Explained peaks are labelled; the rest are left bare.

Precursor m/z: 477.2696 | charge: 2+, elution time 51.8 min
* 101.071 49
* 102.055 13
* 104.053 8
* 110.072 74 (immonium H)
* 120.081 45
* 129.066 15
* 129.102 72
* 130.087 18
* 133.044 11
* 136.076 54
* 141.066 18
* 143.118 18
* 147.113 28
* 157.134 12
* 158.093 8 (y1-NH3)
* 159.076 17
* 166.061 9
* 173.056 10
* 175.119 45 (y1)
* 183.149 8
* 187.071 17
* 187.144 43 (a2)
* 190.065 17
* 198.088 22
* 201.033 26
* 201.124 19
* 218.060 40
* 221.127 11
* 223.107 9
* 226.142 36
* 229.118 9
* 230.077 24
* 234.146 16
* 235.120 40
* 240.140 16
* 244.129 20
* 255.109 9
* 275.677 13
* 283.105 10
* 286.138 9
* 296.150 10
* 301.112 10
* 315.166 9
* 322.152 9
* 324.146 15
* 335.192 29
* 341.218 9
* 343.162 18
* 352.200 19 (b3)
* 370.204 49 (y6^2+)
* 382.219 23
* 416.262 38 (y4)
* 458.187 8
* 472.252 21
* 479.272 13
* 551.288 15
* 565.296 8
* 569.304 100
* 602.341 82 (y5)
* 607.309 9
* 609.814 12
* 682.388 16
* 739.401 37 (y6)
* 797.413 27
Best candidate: TLHWAAVR
Reliability: 0.50
Alternatives: TIHWAAVR - 0.50
Looks chimeric with: GC(+57.02)ADGGIDIPHSTK (3+), giving y1 147.11, b2 218.06, y3 335.19, y4 472.25, y5 569.30, y6 682.39, y7 797.41

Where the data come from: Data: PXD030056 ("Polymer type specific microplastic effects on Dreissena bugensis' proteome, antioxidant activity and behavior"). The biological source of the sample is Dreissena rostriformis bugensis. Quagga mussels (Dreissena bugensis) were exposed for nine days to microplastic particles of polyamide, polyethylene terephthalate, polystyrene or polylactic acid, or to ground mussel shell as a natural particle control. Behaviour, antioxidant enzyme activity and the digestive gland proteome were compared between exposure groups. Sample details: material: digestive gland. enzyme=trypsin. The instrument used was Q Exactive HF-X.